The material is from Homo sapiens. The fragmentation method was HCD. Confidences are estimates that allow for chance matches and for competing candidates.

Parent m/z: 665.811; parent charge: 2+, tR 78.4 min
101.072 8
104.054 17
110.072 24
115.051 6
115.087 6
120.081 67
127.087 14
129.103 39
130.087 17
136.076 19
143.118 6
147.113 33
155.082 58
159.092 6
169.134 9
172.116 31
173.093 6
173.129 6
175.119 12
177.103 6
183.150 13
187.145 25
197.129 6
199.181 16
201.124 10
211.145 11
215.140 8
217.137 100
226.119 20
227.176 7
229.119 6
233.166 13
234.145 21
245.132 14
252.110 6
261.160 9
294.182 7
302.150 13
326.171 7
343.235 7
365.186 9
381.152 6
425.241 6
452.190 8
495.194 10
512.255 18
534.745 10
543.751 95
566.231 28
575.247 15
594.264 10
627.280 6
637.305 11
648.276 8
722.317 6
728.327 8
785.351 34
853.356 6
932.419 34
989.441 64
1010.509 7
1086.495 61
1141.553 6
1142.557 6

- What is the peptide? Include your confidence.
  {"MIPGFGTDFMSK": 0.99}

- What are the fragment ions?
  y1 +K (147.113); y2 +S (234.145); y3 +M (365.186); y4 +F (512.255); y5 +D (627.280); y6 +T (728.327); y7 +G (785.351); y8 +F (932.419); y9 +G (989.441); y10 +P (1086.495); y10^2 (543.751); b2 +MI (245.132); y1-18 (129.103); y1-17 (130.087); y10-18^2 (534.745); a2 (217.137); int PG-28 (127.087); int PG (155.082); int IP-28 (183.150); int IP (211.145); int PGF (302.150); int TDFM (495.194); int PGFGTD (575.247); imm M (104.054); imm F (120.081)

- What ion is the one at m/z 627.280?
  The peak at m/z 627.280 comes from y5, that is, the last 5 residues (DFMSK), charge 1+.

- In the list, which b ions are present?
  b2.

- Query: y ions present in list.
  y1, y2, y3, y4, y5, y6, y7, y8, y9 and y10.